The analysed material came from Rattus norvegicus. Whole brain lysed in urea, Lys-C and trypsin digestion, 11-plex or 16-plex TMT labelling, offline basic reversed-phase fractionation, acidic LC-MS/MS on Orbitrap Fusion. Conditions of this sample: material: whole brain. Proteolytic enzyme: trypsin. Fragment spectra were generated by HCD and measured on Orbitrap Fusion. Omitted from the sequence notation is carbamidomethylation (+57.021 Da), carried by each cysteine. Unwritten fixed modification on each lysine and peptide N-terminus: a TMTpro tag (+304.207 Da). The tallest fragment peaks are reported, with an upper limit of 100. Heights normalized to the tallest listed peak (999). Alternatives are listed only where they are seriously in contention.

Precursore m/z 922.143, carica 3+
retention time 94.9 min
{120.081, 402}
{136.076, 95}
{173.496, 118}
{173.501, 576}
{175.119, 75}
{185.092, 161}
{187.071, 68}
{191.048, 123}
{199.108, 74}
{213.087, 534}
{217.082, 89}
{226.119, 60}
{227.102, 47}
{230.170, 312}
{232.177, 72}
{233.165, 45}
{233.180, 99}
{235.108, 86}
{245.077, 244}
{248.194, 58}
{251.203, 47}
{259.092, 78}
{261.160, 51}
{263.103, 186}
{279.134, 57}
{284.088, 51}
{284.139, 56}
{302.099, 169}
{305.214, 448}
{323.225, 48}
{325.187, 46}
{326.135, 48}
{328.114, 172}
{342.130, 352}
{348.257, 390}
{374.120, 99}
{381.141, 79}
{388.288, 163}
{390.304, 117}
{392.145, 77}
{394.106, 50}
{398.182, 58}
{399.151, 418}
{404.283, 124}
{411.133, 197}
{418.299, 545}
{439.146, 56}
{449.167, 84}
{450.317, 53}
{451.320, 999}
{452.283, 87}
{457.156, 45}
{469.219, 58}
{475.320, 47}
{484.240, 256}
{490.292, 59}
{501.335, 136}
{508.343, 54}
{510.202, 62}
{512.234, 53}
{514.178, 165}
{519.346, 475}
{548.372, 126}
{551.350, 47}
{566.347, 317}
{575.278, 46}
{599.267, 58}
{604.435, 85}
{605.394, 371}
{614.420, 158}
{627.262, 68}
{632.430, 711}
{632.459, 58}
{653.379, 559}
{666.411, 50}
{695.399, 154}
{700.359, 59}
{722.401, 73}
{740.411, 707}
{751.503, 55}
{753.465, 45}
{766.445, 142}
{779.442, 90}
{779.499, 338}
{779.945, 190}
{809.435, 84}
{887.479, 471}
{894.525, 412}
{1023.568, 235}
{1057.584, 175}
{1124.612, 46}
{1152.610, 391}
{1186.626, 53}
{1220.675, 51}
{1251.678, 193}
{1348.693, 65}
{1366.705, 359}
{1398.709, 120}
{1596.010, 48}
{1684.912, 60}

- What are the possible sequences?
  1. LTIFDEEVDPDEGLFSSDK, 0.99

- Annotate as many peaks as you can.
  120.081 imm. F; 185.092 internal DP-CO; 187.071 internal EG; 213.087 internal DP; 217.082 internal DE-CO; 233.165 internal IF-CO; 235.108 internal FS; 245.077 internal DE; 259.092 internal EE; 261.160 internal IF; 263.103 internal FD; 284.088 internal DEG-H2O; 302.099 internal DEG; 305.214 tag ion; 328.114 internal DPD; 342.130 internal PDE; 374.120 internal DEE; 390.304 a1; 392.145 internal FDE; 399.151 internal PDEG; 418.299 b1; 451.320 y1; 457.156 internal DPDE; 501.335 b2-H2O; 512.234 internal PDEGL; 519.346 b2; 566.347 y2; 604.435 a3; 614.420 b3-H2O; 632.430 b3; 653.379 y3; 722.401 y4-H2O; 740.411 y4; 751.503 a4; 779.499 b4; 887.479 y5; 894.525 b5; 1023.568 b6; 1057.584 y7; 1124.612 a7; 1152.610 b7; 1186.626 y8; 1251.678 b8; 1348.693 b9-H2O; 1366.705 b9; 1398.709 y10